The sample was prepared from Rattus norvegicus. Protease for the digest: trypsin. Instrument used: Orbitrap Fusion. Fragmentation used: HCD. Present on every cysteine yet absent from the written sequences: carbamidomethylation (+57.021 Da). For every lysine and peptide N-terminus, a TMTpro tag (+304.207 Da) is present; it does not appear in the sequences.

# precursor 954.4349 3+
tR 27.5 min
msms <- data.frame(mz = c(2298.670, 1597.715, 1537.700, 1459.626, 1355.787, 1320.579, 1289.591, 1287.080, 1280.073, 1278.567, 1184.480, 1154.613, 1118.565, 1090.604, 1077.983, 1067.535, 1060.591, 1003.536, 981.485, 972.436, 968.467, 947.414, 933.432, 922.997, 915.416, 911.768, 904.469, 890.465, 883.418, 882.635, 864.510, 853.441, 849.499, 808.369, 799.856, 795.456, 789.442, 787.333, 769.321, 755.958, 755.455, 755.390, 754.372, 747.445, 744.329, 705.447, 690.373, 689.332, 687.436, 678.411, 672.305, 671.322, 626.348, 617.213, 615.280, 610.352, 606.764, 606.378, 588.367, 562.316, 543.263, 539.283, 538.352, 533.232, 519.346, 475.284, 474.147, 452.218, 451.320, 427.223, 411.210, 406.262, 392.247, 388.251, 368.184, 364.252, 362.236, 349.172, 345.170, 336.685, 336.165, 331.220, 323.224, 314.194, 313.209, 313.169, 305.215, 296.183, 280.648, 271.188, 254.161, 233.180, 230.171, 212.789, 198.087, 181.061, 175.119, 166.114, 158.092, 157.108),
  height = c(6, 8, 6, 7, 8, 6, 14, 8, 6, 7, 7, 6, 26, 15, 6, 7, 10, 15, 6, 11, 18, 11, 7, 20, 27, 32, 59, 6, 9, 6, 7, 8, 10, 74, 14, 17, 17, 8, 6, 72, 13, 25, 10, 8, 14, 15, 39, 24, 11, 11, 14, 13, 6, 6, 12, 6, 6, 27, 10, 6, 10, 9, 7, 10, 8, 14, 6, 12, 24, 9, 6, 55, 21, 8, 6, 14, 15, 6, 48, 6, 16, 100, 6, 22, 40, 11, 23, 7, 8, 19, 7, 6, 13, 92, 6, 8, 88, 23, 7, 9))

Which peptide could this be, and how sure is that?
SM(+15.99)SQVDVDSGIENM(+15.99)EVDENDRR (high, 99%)

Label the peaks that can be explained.
175.119 -> y1, 331.220 -> y2, 166.114 -> y2^2, 280.648 -> y4^2, 689.332 -> y5, 345.170 -> y5^2, 452.218 -> y7^2, 947.414 -> y16^2, 392.247 -> b1, 539.283 -> b2, 754.372 -> b4, 853.441 -> b5, 968.467 -> b6, 1067.535 -> b7, 157.108 -> y1-H2O, 158.092 -> y1-NH3, 313.209 -> y2-H2O, 314.194 -> y2-NH3, 543.263 -> y4-NH3, 671.322 -> y5-H2O, 672.305 -> y5-NH3, 336.165 -> y5-H2O^2, 787.333 -> y6-NH3, 915.416 -> y16-CH4SO^2, 475.284 -> b2-CH4SO, 562.316 -> b3-CH4SO, 690.373 -> b4-CH4SO, 789.442 -> b5-CH4SO, 904.469 -> b6-CH4SO, 1003.536 -> b7-CH4SO, 1118.565 -> b8-CH4SO, 364.252 -> a1, 474.147 -> DEND internal, 305.215 -> intact tag

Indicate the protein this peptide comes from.
Ubiquitin conjugation factor E4 (Ube4b, A0A8I6GAW9), residues 116 to 137 (not unique: other genes encoding it, 1).

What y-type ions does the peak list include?
y1, y2, y4, y5, y7 and y16.

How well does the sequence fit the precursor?
Calc. m/z 954.4331, error +1.9 ppm.

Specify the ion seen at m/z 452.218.
The signal at m/z 452.218 is annotated y7^2: the last 7 residues (VDENDRR), charge 2+.